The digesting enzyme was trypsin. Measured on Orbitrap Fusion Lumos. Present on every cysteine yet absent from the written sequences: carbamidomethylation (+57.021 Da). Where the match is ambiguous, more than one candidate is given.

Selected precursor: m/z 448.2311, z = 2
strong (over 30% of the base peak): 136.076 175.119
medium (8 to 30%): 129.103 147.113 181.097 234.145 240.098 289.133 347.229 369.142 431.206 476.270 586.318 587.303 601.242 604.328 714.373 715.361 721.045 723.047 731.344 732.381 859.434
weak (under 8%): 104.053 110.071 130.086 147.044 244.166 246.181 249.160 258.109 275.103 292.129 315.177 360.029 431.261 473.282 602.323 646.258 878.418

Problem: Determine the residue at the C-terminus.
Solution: Lysine (K).

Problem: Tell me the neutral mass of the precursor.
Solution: 894.448 Da, obtained as 2 × (m/z − 1.00728).

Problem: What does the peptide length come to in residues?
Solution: It has 7 residues.

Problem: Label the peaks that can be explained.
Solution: 129.103 (y1-H2O), 130.086 (y1-NH3), 136.076 (imm Y), 147.113 (y1), 234.145 (y2), 240.098 (internal QE-H2O), 258.109 (internal QE), 275.103 (b2-NH3), 292.129 (b2), 347.229 (y3), 476.270 (y4), 586.318 (y5-H2O), 587.303 (y5-NH3), 604.328 (y5), 714.373 (y6-H2O), 715.361 (y6-NH3)

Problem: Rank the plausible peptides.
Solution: {"YQQEISK": "firm, 99%"}

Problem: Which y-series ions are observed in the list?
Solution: y1, y2, y3, y4 and y5.

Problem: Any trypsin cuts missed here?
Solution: Missed cleavages: none.

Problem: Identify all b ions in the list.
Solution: b2.

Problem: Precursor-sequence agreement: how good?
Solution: theoretical_mz=448.2296; error=+3.3 ppm.